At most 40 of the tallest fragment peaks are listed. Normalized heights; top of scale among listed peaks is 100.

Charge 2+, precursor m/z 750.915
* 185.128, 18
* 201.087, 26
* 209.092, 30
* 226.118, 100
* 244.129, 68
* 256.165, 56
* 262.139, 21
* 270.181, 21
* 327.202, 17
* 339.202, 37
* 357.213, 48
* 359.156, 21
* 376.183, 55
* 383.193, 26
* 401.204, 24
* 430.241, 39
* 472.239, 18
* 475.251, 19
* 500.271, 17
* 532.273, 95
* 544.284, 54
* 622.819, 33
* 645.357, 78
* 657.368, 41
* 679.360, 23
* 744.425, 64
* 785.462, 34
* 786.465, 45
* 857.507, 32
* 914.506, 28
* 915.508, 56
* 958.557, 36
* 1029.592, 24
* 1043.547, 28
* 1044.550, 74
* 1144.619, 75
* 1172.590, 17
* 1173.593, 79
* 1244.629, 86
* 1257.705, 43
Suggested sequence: DKIDATIVIGVNDK (confident, 99%)
Modifications: none
Bonds covered: 11 of 13
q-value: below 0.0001
Taxon: Chlorobaculum tepidum
Observed mass: 1499.815 Da
Explained peaks: [(226.118, "b2-H2O"), (244.129, "b2"), (262.139, "y2"), (270.181, "internal-VIG"), (339.202, "b3-H2O"), (357.213, "b3"), (359.156, "y3-NH3"), (376.183, "y3"), (401.204, "internal-IDAT"), (472.239, "b4"), (475.251, "y4"), (532.273, "y5"), (645.357, "y6"), (744.425, "y7"), (857.507, "y8"), (958.557, "y9"), (1029.592, "y10"), (1144.619, "y11"), (1257.705, "y12")]

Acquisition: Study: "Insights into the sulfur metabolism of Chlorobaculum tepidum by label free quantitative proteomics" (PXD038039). organism=Chlorobaculum tepidum TLS. The sample: material: whole cell lysate; time: 20 hours post incubation. The proteins had been digested by trypsin. Precursors were fragmented using HCD.